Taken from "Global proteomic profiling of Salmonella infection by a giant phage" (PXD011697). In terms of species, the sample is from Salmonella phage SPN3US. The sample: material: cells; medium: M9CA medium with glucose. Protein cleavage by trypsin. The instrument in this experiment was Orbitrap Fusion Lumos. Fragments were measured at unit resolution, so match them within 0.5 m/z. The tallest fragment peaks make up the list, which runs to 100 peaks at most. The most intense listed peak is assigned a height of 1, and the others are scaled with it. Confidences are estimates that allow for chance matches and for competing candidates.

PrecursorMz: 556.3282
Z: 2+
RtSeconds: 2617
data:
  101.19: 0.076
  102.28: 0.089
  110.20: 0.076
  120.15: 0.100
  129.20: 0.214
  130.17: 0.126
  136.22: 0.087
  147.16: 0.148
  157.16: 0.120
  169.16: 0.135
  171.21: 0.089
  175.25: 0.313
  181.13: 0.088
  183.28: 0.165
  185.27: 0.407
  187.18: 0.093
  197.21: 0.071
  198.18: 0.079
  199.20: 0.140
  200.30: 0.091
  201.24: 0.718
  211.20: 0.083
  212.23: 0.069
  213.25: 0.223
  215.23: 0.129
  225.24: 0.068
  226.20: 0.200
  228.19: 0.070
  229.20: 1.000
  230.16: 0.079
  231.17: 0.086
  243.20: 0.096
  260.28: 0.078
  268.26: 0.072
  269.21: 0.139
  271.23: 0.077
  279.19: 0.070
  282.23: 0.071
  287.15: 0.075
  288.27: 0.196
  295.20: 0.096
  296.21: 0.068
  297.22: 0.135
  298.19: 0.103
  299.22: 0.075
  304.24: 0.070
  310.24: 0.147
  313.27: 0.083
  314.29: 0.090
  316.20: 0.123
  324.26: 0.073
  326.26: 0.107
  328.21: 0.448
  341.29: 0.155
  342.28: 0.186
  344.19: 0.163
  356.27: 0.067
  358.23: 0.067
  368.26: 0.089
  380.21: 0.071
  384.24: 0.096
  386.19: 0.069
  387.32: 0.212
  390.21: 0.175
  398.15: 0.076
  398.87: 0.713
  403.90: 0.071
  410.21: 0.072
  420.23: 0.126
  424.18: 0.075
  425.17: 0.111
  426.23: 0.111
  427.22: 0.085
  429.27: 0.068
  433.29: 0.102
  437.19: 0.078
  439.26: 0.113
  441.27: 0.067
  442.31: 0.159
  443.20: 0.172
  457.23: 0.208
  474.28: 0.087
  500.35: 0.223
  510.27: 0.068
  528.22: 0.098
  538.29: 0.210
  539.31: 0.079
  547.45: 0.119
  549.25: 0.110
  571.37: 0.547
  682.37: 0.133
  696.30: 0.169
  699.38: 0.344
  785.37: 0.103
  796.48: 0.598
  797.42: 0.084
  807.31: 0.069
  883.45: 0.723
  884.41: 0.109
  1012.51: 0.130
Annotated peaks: 157.16 y1-H2O, 175.25 y1, 201.24 a2, 211.20 b2-H2O, 229.20 b2, 271.23 y2-NH3, 288.27 y2, 316.20 b3, 387.32 y3, 398.87 y7^2, 442.31 y8^2, 500.35 y4, 547.45 p-H2O^2, 571.37 y5, 682.37 y6-NH3, 699.38 y6, 796.48 y7, 797.42 y7 iso1, 807.31 b8-NH3, 883.45 y8, 884.41 y8 iso1, 1012.51 y9
Ranking:
- VESPQAIVIR: 99%
Calculated monoisotopic mass: 1110.6397 Da
Precursor error: +1.9 ppm
Share of listed intensity explained: 43%
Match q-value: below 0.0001
Stretches of unproven order: none